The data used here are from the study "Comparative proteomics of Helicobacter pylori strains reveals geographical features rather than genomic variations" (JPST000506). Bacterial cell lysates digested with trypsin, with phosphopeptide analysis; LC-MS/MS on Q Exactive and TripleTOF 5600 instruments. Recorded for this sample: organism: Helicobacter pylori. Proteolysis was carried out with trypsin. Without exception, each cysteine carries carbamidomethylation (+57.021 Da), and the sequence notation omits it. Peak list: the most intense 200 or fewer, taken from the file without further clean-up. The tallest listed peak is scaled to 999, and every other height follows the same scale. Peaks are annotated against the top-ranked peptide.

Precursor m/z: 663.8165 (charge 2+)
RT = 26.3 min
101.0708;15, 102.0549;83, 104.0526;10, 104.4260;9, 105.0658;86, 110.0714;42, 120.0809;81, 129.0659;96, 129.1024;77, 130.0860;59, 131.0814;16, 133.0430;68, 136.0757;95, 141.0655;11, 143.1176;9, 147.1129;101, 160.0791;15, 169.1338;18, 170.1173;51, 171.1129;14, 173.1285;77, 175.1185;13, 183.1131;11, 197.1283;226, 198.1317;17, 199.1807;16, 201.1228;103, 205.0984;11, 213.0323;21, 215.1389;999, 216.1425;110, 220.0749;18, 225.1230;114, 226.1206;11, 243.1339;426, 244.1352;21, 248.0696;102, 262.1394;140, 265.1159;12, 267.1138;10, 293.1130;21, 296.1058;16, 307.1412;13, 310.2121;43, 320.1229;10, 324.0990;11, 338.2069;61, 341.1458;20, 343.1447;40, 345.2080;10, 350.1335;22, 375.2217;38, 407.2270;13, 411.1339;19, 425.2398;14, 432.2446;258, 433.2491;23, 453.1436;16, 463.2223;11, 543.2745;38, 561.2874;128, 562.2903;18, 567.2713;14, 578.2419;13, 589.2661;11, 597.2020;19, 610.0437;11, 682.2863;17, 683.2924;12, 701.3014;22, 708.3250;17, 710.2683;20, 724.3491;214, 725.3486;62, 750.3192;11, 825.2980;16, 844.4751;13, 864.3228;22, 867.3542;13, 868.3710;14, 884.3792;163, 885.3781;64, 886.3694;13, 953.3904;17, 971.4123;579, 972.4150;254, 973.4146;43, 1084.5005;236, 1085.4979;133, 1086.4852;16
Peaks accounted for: y1+ +K at 147.11, y2+ +D at 262.14, y3+ +L at 375.22, y4+ +G at 432.24, y5+ +E at 561.29, y6+ +Y at 724.35, y7+ +C at 884.38, y8+ +S at 971.41, y9+ +I at 1084.50, b2+ +EI at 243.13, y1-H2O+ at 129.10, y1-NH3+ at 130.09, y5-H2O+ at 543.27, y7-NH3+ at 867.35, b2-H2O+ at 225.12, b3-H2O+ at 338.21, b4-H2O+ at 425.24, a1+ at 102.05, a2+ at 215.14, GL-CO internal at 143.12, GL internal at 171.11, IS-CO internal at 173.13, IS-H2O internal at 183.11, IS internal at 201.12, SC-CO internal at 220.07, SC internal at 248.07, YE-CO internal at 265.12, YE internal at 293.11, CY-CO internal at 296.11, CY internal at 324.10, YEG internal at 350.13, SCY internal at 411.13, CYE internal at 453.14, imm C(cam) at 133.04, imm Y at 136.08, a2+ isotope at 216.14, b2+ isotope at 244.14, y4+ isotope at 433.25, y5+ isotope at 562.29, y6+ isotope at 725.35, y7+ isotope at 885.38, y8+ isotope at 972.42, y8+ 2nd isotope at 973.41, y9+ isotope at 1085.50
Putative peptide: EIISCYEGLDK (secure, 99%)
PTMs: only the fixed ones | Chemical formula: C57H91N13O21S | Explained intensity: 81% | Bonds covered: 9 of 10